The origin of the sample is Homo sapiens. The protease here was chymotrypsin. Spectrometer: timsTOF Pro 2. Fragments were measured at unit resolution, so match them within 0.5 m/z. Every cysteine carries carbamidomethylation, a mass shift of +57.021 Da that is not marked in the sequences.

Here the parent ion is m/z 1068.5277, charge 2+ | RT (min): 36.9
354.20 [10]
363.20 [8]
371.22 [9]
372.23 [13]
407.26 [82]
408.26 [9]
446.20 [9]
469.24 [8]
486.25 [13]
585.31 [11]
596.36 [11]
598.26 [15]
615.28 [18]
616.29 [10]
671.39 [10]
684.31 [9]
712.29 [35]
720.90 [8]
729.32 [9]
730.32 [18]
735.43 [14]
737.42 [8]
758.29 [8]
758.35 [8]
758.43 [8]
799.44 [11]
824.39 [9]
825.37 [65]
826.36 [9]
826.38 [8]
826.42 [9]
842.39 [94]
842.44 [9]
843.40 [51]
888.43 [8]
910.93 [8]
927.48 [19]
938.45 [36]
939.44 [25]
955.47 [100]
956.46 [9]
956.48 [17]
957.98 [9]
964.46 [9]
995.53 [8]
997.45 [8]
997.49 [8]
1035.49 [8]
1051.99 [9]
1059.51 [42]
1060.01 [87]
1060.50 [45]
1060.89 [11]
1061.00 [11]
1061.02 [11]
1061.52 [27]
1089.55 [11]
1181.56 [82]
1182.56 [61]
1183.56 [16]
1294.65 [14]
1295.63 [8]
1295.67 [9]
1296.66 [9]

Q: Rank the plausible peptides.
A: QEIDENILPSDFGGTLPKY (firm, 99%)

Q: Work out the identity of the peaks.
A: 354.20 b3-NH3, 371.22 b3, 407.26 y3, 408.26 y3 13C, 469.24 b4-NH3, 486.25 b4, 598.26 b5-NH3, 615.28 b5, 712.29 b6-NH3, 729.32 b6, 735.43 y7, 824.39 b7-H2O, 825.37 b7-NH3, 826.36 b7-NH3 13C, 842.39 b7, 927.48 a8, 938.45 b8-NH3, 939.44 b8-NH3 13C, 955.47 b8, 956.46 b8 13C, 995.53 y18-H2O++, 997.45 y9, 1035.49 b9-NH3, 1060.01 prec-H2O++, 1060.50 prec-NH3++, 1181.56 y11, 1182.56 y11 13C, 1294.65 y12, 1295.63 y12 13C